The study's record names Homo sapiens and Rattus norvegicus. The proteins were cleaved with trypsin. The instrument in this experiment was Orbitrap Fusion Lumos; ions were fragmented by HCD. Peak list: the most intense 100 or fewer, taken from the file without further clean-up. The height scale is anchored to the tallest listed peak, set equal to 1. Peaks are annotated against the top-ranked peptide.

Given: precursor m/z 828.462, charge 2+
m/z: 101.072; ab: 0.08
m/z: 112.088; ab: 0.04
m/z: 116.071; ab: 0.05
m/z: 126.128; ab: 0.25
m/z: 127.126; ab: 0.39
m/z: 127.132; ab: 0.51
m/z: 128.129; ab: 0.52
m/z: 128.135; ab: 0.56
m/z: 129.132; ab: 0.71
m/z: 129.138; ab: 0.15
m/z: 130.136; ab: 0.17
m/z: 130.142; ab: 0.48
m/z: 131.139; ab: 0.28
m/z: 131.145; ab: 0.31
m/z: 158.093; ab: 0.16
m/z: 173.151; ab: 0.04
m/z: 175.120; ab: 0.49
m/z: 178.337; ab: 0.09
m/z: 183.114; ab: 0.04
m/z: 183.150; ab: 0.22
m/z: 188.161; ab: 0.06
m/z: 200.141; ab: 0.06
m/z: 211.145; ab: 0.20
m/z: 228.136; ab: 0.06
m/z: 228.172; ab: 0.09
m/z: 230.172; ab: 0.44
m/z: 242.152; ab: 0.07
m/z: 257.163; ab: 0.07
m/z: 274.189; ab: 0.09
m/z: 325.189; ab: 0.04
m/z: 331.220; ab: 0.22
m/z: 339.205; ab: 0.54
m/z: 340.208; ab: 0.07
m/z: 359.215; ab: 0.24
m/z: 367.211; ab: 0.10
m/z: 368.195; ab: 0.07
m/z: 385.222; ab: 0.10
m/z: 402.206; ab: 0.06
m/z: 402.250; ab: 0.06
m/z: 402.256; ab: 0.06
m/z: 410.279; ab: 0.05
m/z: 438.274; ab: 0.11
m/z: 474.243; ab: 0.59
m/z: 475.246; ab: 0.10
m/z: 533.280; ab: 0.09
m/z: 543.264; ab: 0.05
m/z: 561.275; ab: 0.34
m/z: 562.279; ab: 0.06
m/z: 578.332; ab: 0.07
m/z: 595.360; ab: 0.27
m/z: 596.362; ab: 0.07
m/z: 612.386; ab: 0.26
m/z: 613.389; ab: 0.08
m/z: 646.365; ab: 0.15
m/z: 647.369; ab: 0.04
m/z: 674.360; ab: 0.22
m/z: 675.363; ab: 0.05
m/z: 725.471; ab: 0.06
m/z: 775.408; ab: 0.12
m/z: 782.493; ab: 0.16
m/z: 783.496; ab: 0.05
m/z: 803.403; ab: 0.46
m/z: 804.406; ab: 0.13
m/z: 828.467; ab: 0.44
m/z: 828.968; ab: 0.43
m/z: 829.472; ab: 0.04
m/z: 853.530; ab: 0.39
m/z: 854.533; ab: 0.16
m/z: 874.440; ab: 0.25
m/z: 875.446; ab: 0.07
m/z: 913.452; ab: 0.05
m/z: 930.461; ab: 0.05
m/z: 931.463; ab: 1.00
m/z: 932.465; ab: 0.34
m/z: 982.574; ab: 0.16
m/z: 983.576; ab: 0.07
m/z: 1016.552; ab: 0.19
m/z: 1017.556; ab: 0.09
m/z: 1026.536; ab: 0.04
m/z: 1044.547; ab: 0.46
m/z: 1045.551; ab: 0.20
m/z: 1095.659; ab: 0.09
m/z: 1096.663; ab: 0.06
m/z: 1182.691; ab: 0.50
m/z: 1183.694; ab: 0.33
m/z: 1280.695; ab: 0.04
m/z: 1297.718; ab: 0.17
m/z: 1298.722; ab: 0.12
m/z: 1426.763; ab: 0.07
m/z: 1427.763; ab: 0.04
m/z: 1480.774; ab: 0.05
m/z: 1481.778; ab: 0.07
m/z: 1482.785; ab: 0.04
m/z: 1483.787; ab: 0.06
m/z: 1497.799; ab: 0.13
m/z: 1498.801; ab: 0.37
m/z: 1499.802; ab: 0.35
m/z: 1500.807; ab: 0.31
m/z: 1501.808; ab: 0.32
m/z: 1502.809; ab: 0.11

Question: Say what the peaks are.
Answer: b7 (931.463), reporter (129.132), b2 (474.243), reporter (128.135), int. PLQ (339.205), reporter (128.129), reporter (127.132), y11 (1182.691), y1 (175.120), reporter (130.142), b5 (803.403), b8 (1044.547), cleaved tag (230.172), p++ (828.467), p++ isotope (828.968), reporter (127.126), y8 (853.530), b7 isotope (932.465), b3 (561.275), y11 isotope (1183.694), reporter (131.145), reporter (131.139), y5-NH3 (595.360), y5 (612.386), b6 (874.440), reporter (126.128), b1 (359.215), a1 (331.220), int. LP-CO (183.150), b4 (674.360), int. LP (211.145), b8 isotope (1045.551), a8 (1016.552), y12 (1297.718), reporter (130.136), y9 (982.574), y1-NH3 (158.093), y7 (782.493), y8 isotope (854.533), reporter (129.138), a4 (646.365), b5 isotope (804.406), y12 isotope (1298.722), a5 (775.408), int. PLQV (438.274), b2 isotope (475.246), y3-NH3 (385.222), y2 (274.189), a3 (533.280), y10 (1095.659), a8 isotope (1017.556), immonium Q (101.072), y5 isotope (613.389), b6 isotope (875.446), y2-NH3 (257.163), y9 isotope (983.576), y5-NH3 isotope (596.362), int. LQ (242.152), int. PLQ isotope (340.208), y10 isotope (1096.663), int. QV (228.136), int. QV-CO (200.141), b3 isotope (562.279), y6 (725.471), y3 (402.250), b4 isotope (675.363), y7 isotope (783.496), b7-H2O (913.452), b3-H2O (543.264), p++ 2nd isotope (829.472), y12-NH3 (1280.695), a4 isotope (647.369), b8-H2O (1026.536), immonium R-NH3 (112.088)

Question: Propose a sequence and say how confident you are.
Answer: {"[TMT6plex]-EDSLEAGLPLQVR": "99%"}

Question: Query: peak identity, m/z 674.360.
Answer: m/z 674.360 is identified as b4, representing the first 4 residues (EDSL), charge 1+.

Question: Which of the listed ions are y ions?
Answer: y1, y2, y3, y5, y6, y7, y8, y9, y10, y11 and y12.